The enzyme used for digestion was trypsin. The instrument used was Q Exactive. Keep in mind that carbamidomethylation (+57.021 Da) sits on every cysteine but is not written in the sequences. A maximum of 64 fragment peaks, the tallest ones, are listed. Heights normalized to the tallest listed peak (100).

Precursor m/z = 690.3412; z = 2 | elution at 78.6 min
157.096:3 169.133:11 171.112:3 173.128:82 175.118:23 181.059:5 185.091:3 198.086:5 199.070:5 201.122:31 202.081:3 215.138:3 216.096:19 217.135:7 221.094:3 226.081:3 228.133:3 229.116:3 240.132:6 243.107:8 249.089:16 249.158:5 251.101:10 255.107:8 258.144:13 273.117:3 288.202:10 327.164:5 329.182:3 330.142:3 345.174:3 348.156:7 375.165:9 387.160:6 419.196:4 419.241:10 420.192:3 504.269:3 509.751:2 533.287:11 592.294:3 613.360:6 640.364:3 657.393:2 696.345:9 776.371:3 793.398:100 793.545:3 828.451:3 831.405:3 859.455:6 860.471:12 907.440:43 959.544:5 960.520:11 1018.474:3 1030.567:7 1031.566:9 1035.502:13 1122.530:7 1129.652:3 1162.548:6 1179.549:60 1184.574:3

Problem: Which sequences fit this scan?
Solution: SIGSQNPYNMIR
Chance of being right: 98%

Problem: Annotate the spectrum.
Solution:
171.112  internal-IG
173.128  a2
175.118  y1
198.086  internal-SQ-H2O
201.122  b2
216.096  internal-SQ
240.132  b3-H2O
243.107  internal-QN
255.107  internal-GSQ-H2O
258.144  b3
273.117  internal-GSQ
288.202  y2
327.164  b4-H2O
345.174  b4
375.165  internal-NPY
387.160  internal-GSQN
419.241  y3
533.287  y4
696.345  y5
776.371  y6-NH3
793.398  y6
907.440  y7
1018.474  y8-NH3
1035.502  y8
1122.530  y9
1179.549  y10

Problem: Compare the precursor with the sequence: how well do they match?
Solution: Using the theoretical m/z of 690.3404, one obtains an error of +1.1 ppm.

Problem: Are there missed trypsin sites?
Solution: The peptide contains none.